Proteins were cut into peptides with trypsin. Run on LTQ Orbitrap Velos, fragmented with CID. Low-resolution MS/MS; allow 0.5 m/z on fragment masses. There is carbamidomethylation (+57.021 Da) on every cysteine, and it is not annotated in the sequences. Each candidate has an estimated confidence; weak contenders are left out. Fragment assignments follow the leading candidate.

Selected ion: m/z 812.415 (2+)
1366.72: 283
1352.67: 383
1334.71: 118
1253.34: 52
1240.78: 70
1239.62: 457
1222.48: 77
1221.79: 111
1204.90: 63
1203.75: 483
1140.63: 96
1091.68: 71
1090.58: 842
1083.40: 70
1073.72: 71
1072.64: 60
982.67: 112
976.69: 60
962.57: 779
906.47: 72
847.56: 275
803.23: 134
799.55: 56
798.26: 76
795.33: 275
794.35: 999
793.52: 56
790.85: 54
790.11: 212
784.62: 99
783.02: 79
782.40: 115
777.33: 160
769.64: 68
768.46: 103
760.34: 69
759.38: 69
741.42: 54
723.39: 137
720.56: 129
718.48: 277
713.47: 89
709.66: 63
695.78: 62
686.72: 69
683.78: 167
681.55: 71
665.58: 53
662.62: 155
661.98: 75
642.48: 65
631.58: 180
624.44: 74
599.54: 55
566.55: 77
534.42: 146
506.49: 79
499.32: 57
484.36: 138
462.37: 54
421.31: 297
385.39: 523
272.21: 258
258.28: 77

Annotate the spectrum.
272.21 y2 +PR | 385.39 y3 +L | 484.36 y4 +V | 631.58 y5 +F | 718.48 y6 +S | 847.56 y7 +E | 962.57 y8 +D | 1090.58 y9 +Q | 1203.75 y10 +L | 1366.72 y11 +Y | 683.78 y11^2 | 258.28 b2 +WA | 421.31 b3 +Y | 534.42 b4 +L | 777.33 b6 +QD | 906.47 b7 +E | 1140.63 b9 +SF | 1239.62 b10 +V | 1352.67 b11 +L | 1072.64 y9-H2O | 759.38 b6-H2O | 760.34 b6-NH3 | 1334.71 b11-H2O | 803.23 precursor-H2O^2 | 1091.68 y9 iso1 | 1204.90 y10 iso1 | 1240.78 b10 iso1

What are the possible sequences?
  WAYLQDESFVLPR | 0.99

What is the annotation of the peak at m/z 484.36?
The identity of the m/z 484.36 peak is y4: the last 4 residues (VLPR), charge 1+.

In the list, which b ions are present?
b2, b3, b4, b6, b7, b9, b10 and b11.

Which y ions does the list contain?
y2, y3, y4, y5, y6, y7, y8, y9, y10 and y11.

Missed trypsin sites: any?
No, none.